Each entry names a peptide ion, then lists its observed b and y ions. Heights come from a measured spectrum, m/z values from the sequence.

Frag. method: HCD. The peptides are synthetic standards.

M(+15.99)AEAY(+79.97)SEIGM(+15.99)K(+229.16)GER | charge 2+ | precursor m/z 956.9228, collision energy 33
175.119 999 y(1)
219.080 799 b(2)
304.162 210 y(2)
348.122 579 b(3)
361.183 669 y(3)
419.159 300 b(4)
582.816 260 y(8)++
626.332 400 y(9)++
718.441 280 y(4)
747.847 240 y(10)++
783.365 899 y(11)++
847.887 649 y(12)++
883.405 639 y(13)++
922.498 799 y(6)
1035.582 260 y(7)
1565.723 200 y(11)

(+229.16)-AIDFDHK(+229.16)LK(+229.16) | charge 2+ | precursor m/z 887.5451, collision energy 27
301.207 420 b(1)
376.276 350 y(1)
414.291 230 b(2)
489.360 270 y(2)
492.342 599 y(4)++
529.318 789 b(3)
549.855 30 y(5)++
623.390 350 y(6)++
643.369 130 b(7)++
676.387 90 b(4)
680.903 110 y(7)++
699.911 80 b(8)++
737.445 120 y(8)++
791.414 939 b(5)
846.618 290 y(3)
928.473 140 b(6)
983.677 999 y(4)
1098.703 110 y(5)
1245.772 410 y(6)
1285.730 170 b(7)
1360.799 180 y(7)
1398.815 120 b(8)
1473.883 140 y(8)

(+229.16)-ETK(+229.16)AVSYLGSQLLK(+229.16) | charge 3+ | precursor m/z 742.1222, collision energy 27
245.184 10 y(2)++
359.213 50 b(1)
365.755 20 y(4)++
376.276 450 y(1)
409.271 60 y(5)++
444.781 50 b(4)++
460.260 20 b(2)
489.360 480 y(2)
494.324 410 y(7)++
537.832 200 b(6)++
575.855 20 y(8)++
602.444 290 y(3)
619.371 490 y(9)++
675.905 999 b(8)++
704.424 320 y(11)++
730.502 120 y(4)
747.932 280 b(10)++
811.961 350 b(11)++
817.534 120 y(5)
868.503 370 b(12)++
874.556 370 y(6)
883.053 20 y(12)++
925.045 170 b(13)++
933.577 40 y(13)++
987.640 90 y(7)
1237.735 60 y(9)

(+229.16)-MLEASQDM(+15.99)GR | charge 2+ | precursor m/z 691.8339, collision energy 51
175.119 619 y(1)
232.140 470 y(2)
361.211 999 b(1)
379.176 20 y(3)
474.295 539 b(2)
603.337 859 b(3)
674.374 300 b(4)
761.406 120 b(5)
889.465 20 b(6)
1004.492 20 b(7)

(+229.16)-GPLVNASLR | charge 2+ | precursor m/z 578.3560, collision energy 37
175.119 999 y(1)
287.192 490 b(1)
288.203 120 y(2)
375.235 60 y(3)
384.244 40 b(2)
435.264 40 y(8)++
446.272 120 y(4)
497.328 679 b(3)
560.315 180 y(5)
596.397 709 b(4)
659.383 170 y(6)
710.440 599 b(5)
781.477 400 b(6)
868.509 599 b(7)
869.520 699 y(8)

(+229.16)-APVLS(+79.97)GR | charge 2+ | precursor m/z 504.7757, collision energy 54
175.119 569 y(1)
232.140 110 y(2)
301.207 999 b(1)
398.260 240 b(2)
497.328 240 b(3)

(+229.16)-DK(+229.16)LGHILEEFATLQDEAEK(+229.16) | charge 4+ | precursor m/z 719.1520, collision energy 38
337.211 50 b(5)+++
345.197 60 b(1)
374.906 80 b(6)+++
376.276 470 y(1)
412.601 70 b(7)+++
436.784 30 b(4)++
455.615 210 b(8)+++
474.745 10 y(6)++
498.629 579 b(9)+++
505.318 999 y(2)
547.652 170 b(10)+++
561.855 410 b(6)++
571.331 60 b(11)+++
576.355 390 y(3)
605.014 30 b(12)+++
618.397 270 b(7)++
682.919 260 b(8)++
705.398 140 y(4)
747.440 500 b(9)++
820.425 210 y(5)
820.974 200 b(10)++
856.493 150 b(11)++
872.561 10 b(4)
907.017 40 b(12)++
948.484 80 y(6)
1009.620 10 b(5)
1061.568 10 y(7)

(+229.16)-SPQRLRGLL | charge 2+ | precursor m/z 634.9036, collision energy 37
132.102 90 y(1)
245.186 60 y(2)
317.202 999 b(1)
349.711 80 b(4)++
414.255 60 b(2)
458.309 190 y(4)
476.806 410 y(8)++
484.304 869 b(6)++
512.814 270 b(7)++
542.314 170 b(3)
569.356 729 b(8)++
571.393 240 y(5)
698.415 120 b(4)
811.499 90 b(5)
952.605 380 y(8)

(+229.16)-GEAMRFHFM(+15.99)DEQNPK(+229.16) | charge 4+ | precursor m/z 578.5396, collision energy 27
237.168 509 y(2)++
294.189 40 y(3)++
358.219 10 y(4)++
376.276 180 y(1)
402.541 10 b(8)+++
451.553 50 b(9)+++
473.328 999 y(2)
489.895 260 b(10)+++
529.774 120 b(7)++
532.909 240 b(11)+++
575.596 310 b(12)+++
587.371 150 y(3)
603.308 60 b(8)++
613.610 240 b(13)+++
676.826 50 b(9)++
715.430 20 y(4)
734.339 80 b(10)++
798.860 160 b(11)++
862.890 110 b(12)++
919.911 70 b(13)++

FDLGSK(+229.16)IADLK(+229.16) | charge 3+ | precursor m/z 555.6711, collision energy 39
263.103 589 b(2)
376.276 509 y(1)
439.253 40 b(6)++
489.360 879 y(2)
573.387 230 y(6)++
604.387 739 y(3)
616.903 330 y(7)++
645.413 999 y(8)++
675.424 789 y(4)
701.955 400 y(9)++
759.469 210 y(10)++
788.508 230 y(5)
877.498 80 b(6)